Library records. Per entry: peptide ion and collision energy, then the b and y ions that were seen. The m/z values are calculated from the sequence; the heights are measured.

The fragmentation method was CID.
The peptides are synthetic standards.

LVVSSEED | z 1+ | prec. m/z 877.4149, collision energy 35
263.087 2 y2
312.228 7 b3
392.130 2 y3
399.260 12 b4
479.162 8 y4
486.292 8 b5
566.194 47 y5
615.335 57 b6
665.262 80 y6
744.377 100 b7
764.331 2 y7

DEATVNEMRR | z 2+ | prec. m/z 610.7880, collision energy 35
175.119 2 y1
245.077 6 b2
316.114 2 b3
402.711 2 y6^2
417.162 4 b4
453.235 5 y7^2
462.261 8 y3
488.753 44 y8^2
516.230 1 b5
523.732 2 b9^2
553.275 100 y9^2
591.303 4 y4
705.346 3 y5
759.316 2 b7
976.499 2 y8
1046.457 10 b9

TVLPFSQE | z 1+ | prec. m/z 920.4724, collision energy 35
363.151 3 y3
558.329 2 b5
607.272 100 y5
645.361 5 b6
720.356 29 y6
773.419 9 b7

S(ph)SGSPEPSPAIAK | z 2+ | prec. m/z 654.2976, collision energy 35
218.150 7 y2
255.038 4 b2
312.059 1 b3
331.234 2 y3
399.091 30 b4
455.256 21 y9^2
499.324 58 y5
527.282 18 y11^2
586.356 1 y6
625.187 16 b6
683.409 41 y7
809.271 1 b8
812.451 3 y8
909.504 100 y9
996.536 7 y10
1090.445 9 b11
1161.482 2 b12

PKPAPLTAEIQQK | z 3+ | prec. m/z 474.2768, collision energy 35
147.113 4 y1
197.626 1 b4^2
226.155 42 b2
246.152 3 b5^2
258.661 11 y4^2
275.171 10 y2
302.694 53 b6^2
323.208 11 b3
353.218 71 b7^2
358.701 28 y6^2
388.737 90 b8^2
394.245 8 b4
403.230 30 y3
409.224 60 y7^2
453.258 100 b9^2
465.766 5 y8^2
491.298 1 b5
509.800 27 b10^2
514.293 8 y9^2
516.314 75 y4
549.811 1 y10^2
573.830 13 b11^2
598.338 27 y11^2
604.382 39 b6
637.859 19 b12^2
645.357 100 y5
662.385 5 y12^2
705.429 24 b7
716.394 67 y6
776.466 8 b8
817.441 38 y7
905.509 5 b9
930.525 2 y8